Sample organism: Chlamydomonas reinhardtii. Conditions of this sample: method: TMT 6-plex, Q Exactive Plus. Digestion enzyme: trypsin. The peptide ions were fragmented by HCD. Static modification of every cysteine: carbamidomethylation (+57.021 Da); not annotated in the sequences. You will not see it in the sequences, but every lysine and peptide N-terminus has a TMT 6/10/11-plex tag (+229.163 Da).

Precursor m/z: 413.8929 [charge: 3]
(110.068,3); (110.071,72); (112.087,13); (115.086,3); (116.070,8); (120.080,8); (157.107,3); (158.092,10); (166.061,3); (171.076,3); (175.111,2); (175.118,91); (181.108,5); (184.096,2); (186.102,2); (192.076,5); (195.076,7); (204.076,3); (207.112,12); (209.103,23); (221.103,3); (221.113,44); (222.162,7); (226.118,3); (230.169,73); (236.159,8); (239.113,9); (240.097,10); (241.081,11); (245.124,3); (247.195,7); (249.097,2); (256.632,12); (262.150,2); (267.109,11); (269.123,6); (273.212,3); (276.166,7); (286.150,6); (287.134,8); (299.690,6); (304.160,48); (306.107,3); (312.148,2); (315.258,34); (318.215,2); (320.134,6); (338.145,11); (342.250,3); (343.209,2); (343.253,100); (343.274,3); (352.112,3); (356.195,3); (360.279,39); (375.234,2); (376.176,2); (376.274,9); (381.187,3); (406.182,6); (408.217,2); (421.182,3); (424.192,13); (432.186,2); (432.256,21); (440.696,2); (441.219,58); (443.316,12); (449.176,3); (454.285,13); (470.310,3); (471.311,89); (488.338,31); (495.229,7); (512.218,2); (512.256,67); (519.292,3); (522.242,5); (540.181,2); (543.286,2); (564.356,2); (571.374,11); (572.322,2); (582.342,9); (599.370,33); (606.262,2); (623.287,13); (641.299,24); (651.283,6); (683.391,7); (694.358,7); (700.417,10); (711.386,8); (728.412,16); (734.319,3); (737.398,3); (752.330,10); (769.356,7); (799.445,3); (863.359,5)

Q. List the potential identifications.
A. LQQEAHER [0.99]

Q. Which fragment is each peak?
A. 110.07 (Imm-H), 112.09 (Imm-R-NH3), 157.11 (y1-H2O), 158.09 (y1-NH3), 175.12 (y1), 181.11 (int. AH-CO), 209.10 (int. AH), 221.11 (y3++), 230.17 (whole tag), 239.11 (int. HE-CO), 249.10 (int. HE-H2O), 256.63 (y4++), 267.11 (int. HE), 286.15 (y2-H2O), 287.13 (y2-NH3), 304.16 (y2), 312.15 (y5-H2O++), 315.26 (a1), 320.13 (int. EAH-H2O), 338.15 (int. EAH), 343.25 (b1), 376.18 (y6-H2O++), 408.22 (prec-NH3+++), 424.19 (y3-NH3), 440.70 (y7-NH3++), 441.22 (y3), 443.32 (a2), 454.29 (b2-NH3), 471.31 (b2), 495.23 (y4-NH3), 512.26 (y4), 571.37 (a3), 582.34 (b3-NH3), 599.37 (b3), 623.29 (y5-H2O), 641.30 (y5), 700.42 (a4), 711.39 (b4-NH3), 728.41 (b4), 752.33 (y6-NH3), 769.36 (y6), 799.45 (b5)

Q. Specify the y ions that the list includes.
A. y1, y2, y3, y4, y5 and y6.

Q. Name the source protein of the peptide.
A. Flagellar associated protein (CHLRE_03g171900v5, A0A2K3DX53), residues 312 to 319.

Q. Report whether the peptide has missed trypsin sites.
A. There are none.

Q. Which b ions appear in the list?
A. b1, b2, b3, b4 and b5.